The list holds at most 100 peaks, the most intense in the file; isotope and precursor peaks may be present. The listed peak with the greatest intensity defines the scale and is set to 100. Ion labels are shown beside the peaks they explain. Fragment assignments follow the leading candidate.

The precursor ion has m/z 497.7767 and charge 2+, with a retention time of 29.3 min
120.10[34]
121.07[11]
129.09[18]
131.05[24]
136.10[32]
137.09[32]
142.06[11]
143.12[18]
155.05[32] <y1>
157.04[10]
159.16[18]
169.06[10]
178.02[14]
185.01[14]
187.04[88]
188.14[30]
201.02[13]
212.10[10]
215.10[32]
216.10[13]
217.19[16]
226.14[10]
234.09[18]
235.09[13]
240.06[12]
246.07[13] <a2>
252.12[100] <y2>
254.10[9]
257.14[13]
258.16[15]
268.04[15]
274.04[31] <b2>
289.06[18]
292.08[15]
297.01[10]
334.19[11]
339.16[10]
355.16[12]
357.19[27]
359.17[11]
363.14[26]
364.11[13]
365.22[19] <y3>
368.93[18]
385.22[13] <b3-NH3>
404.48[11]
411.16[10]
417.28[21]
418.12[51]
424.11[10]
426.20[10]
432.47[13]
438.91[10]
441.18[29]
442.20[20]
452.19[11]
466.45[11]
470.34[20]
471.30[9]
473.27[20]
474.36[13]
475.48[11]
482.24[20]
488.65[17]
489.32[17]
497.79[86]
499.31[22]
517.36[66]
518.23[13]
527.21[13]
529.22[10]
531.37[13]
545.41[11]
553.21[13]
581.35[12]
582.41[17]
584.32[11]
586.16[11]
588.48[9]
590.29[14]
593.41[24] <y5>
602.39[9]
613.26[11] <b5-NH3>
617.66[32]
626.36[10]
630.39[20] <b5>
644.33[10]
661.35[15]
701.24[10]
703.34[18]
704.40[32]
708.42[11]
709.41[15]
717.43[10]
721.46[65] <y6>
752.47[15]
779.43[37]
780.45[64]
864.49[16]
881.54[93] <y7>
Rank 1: IC[Carbamidomethyl]QEVLPK[Label:13C(6)15N(2)] 99%
PTMs: carbamidomethylation on C2 and a heavy SILAC label on K8
Calculated mass: 993.5409 Da
Error: -2.0 ppm
Share of listed intensity explained: 20%
Taxon: Homo sapiens
Precursor neutral mass: 993.539 Da
Order not shown by the fragments: E4-V5

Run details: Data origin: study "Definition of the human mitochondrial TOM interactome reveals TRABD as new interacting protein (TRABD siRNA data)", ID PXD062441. Source organism: Homo sapiens. The study maps the human mitochondrial TOM complex interactome and identifies TRABD as a new interactor. In this dataset, HEK293 cells were treated with TRABD siRNA or non-targeting siRNA, SILAC labelled, and lysates were mixed to measure the effect of TRABD knockdown on the cellular proteome, in four biological replicates with a label switch. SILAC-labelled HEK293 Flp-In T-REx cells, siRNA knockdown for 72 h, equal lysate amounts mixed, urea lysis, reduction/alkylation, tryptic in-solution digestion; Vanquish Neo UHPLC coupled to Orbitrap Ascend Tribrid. The sample: strain: HEK293 Flp-In T-REx; material: whole cell lysate; medium: SILAC DMEM high glucose with 10% dialyzed FBS; time: 72 h after siRNA transfection; silac mix: TRABD siRNA versus non-targeting siRNA. Digested with trypsin. Note that the data were acquired on Orbitrap Ascend with HCD fragmentation. MS2 resolution: low (0.5 m/z tolerance).